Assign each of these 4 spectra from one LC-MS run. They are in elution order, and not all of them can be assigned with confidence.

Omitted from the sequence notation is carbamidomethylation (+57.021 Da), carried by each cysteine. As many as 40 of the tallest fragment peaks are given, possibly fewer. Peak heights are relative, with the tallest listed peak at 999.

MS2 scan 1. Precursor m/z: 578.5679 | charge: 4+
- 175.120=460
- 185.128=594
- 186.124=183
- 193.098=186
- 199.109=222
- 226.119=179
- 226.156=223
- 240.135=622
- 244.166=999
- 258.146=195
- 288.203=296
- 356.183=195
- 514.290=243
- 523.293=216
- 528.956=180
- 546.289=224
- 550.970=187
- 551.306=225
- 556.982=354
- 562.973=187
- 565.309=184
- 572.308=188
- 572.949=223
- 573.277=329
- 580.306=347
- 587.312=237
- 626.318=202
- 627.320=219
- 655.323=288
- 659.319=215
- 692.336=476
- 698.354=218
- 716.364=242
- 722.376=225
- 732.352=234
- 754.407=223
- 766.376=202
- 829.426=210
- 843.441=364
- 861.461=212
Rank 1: KEKEKEPEKLDKLENSAAPK
Estimated confidence: 90%
Calculated mass: 2310.2431 Da
Ions assigned: y2-18 at 226.156, b2-18 at 240.135, y2 at 244.166, b2 at 258.146, y6 at 587.312, y7-18 at 698.354, y7 at 716.364, b19(3+) at 722.376, b6-18 at 754.407, y8 at 829.426

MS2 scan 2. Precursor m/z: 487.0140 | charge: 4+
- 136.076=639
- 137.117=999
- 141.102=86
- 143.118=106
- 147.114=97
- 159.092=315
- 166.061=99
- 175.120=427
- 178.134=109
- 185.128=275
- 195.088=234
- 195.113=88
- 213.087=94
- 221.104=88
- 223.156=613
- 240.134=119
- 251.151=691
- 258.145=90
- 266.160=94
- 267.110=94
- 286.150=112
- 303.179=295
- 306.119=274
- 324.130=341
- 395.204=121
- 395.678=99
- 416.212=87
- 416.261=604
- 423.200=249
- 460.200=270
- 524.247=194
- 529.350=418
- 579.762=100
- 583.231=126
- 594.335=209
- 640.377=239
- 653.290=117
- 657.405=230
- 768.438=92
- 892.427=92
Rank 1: HLSGEEHEKLQQLLQR
Estimated confidence: 99%
Calculated mass: 1944.0177 Da
Ions assigned: y1 at 175.120, a2 at 223.156, int EK-18 at 240.134, b2 at 251.151, int EK at 258.145, int EH at 267.110, y2-17 at 286.150, y2 at 303.179, b4 at 395.204, b7(2+) at 395.678, y3 at 416.261, b8(2+) at 460.200, b5 at 524.247, y4 at 529.350, y5-17 at 640.377, b6 at 653.290, y5 at 657.405, y6-17 at 768.438

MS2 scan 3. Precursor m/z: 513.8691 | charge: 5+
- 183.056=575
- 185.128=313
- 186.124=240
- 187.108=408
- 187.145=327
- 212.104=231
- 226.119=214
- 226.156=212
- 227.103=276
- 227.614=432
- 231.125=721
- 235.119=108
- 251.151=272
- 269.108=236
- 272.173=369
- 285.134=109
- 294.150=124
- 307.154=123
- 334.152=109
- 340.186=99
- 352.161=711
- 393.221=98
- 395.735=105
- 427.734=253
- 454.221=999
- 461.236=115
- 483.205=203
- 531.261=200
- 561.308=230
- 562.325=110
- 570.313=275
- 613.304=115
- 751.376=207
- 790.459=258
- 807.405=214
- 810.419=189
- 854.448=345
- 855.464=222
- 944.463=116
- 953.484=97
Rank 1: DVHMPKHPELADKNVPNLHVM[+15.9949]K
Estimated confidence: 60%
Ions assigned: a2 at 187.108, y2 at 294.150, b3-18 at 334.152, int PEL at 340.186, b3 at 352.161, y3 at 393.221, y7-64(2+) at 395.735, y7(2+) at 427.734, b4 at 483.205, y7-64 at 790.459, y7 at 854.448, b17-17(2+) at 953.484

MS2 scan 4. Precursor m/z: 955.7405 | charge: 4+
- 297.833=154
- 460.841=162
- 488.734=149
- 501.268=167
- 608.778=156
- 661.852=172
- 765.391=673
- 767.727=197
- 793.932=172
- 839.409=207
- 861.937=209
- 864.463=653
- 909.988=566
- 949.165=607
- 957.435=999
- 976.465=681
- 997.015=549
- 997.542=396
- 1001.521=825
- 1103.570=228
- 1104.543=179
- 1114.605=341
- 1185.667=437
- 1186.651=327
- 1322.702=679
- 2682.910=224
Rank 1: MLLHSEQHPGQLKDNVSSPGGATIHALHVLESGGFR
Estimated confidence: 90%
Calculated mass: 3818.9275 Da
Ions assigned: b8(2+) at 488.734, y9(2+) at 501.268, y12(2+) at 661.852, y7 at 765.391, b7 at 839.409, y8 at 864.463, y18(2+) at 909.988, b8 at 976.465, y20(2+) at 997.015, y9 at 1001.521, y22(2+) at 1103.570, y10 at 1114.605, y12 at 1322.702

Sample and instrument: Sample source (organism): Homo sapiens. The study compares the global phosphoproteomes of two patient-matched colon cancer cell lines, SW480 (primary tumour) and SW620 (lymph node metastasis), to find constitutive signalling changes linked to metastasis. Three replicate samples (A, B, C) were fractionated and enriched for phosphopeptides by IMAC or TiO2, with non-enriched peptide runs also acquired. Sample conditions: material: cultured colon cancer cells; method: Q Exactive LC-MS/MS. Digestion: trypsin. Precursor fragmentation: HCD.